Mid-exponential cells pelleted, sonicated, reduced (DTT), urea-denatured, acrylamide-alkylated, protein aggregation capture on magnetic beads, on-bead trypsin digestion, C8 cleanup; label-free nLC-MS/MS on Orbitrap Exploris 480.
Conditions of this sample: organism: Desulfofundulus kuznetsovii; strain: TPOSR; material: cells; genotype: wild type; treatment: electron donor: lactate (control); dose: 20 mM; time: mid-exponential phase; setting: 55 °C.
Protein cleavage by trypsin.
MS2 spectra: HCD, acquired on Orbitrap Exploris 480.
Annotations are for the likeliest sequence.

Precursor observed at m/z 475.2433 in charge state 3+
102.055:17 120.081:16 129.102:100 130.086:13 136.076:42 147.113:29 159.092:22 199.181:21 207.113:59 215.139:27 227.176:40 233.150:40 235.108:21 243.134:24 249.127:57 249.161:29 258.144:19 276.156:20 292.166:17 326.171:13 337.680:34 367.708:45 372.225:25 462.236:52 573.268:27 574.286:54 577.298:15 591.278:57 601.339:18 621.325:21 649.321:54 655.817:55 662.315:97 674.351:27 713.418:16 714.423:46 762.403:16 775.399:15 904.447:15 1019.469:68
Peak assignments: 102.055 immonium E, 129.102 y1-H2O, 130.086 y1-NH3, 136.076 immonium Y, 147.113 y1, 159.092 immonium W, 215.139 EL-CO internal, 243.134 EL internal, 249.161 a2, 258.144 y2-H2O, 276.156 y2, 292.166 YK internal, 462.236 y3, 573.268 y4-H2O, 574.286 y9++, 591.278 y4, 621.325 a5, 649.321 b5, 655.817 y10++, 662.315 y5, 762.403 b6, 775.399 y6, 904.447 y7, 1019.469 y8
Proposed sequence: LYKDELAEWEK - high
Elemental formula: C66H98N14O21 | Precursor mass error: +3.5 ppm | Matched intensity: 64% | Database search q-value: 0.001 | Neutral mass: 1422.708 Da | Order taken from the database: none